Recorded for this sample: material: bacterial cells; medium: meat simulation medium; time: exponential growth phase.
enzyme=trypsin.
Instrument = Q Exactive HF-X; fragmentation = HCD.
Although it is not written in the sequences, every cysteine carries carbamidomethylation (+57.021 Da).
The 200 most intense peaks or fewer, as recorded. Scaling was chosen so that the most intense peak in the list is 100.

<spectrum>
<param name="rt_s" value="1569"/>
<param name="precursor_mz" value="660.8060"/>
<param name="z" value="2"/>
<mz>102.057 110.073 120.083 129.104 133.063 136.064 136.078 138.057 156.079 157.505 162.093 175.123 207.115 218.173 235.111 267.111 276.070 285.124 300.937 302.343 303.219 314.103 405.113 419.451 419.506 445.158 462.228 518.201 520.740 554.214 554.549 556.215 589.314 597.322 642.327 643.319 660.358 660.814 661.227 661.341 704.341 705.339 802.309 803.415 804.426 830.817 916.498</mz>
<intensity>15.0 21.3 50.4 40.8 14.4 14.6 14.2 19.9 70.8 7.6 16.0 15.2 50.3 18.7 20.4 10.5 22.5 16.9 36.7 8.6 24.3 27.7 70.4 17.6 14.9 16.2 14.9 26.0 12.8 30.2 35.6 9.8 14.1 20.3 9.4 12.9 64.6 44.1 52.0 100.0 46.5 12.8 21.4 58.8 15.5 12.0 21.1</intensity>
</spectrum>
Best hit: DCEIVDGNDKR
Estimated confidence: 99%
Modifications: only the fixed ones | Precursor mass error: +15.0 ppm | Backbone bonds with an ion: 7 of 10 | Species: Brochothrix thermosphacta | Precursor neutral mass: 1319.597 Da | Order taken from the database: D1-C2, G7-D9
Peaks accounted for:
175.12  y1
303.22  y2
589.31  y5
704.34  y6
803.42  y7
916.50  y8
276.07  b2
405.11  b3
518.20  b4
102.06  immonium E
705.34  y6 isotope